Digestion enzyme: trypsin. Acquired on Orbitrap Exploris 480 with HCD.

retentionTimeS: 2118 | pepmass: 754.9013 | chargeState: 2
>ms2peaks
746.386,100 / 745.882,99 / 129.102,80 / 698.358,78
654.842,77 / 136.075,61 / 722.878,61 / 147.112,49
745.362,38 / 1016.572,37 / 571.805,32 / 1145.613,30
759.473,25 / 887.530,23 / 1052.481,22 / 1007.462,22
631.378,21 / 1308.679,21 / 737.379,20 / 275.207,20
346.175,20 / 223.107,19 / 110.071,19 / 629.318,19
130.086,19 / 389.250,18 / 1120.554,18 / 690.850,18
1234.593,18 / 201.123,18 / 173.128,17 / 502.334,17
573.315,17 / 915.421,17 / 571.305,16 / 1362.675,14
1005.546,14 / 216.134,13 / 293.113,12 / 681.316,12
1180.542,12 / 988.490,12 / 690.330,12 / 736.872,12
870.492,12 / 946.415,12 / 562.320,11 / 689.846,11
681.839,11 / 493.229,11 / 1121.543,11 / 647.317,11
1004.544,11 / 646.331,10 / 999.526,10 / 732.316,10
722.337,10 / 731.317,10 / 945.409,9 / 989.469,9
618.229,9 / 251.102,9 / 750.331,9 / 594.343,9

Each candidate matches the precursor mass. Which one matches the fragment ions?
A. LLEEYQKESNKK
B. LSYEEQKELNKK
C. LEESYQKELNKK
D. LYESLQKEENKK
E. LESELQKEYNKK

Answer: B

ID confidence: near certain
Explained peaks: y1 at 147.112; y2 at 275.207; y3 at 389.250; y4 at 502.334; y5 at 631.378; y6 at 759.473; y7 at 887.530; y8 at 1016.572; y9 at 1145.613; y9^2 at 573.315; y10 at 1308.679; y10^2 at 654.842; y11^2 at 698.358; b2 at 201.123; b4 at 493.229; b6 at 750.331; b8 at 1007.462; b9 at 1120.554; b10 at 1234.593; b11 at 1362.675; y1-H2O at 129.102; y1-NH3 at 130.086; y10-NH3^2 at 646.331; y11-NH3^2 at 689.846; b3-H2O at 346.175; b6-H2O at 732.316; a2 at 173.128; a6 at 722.337; precursor-NH3^2 at 746.386; internal SY-CO at 223.107; internal SY at 251.102; internal YE at 293.113; Y immonium at 136.075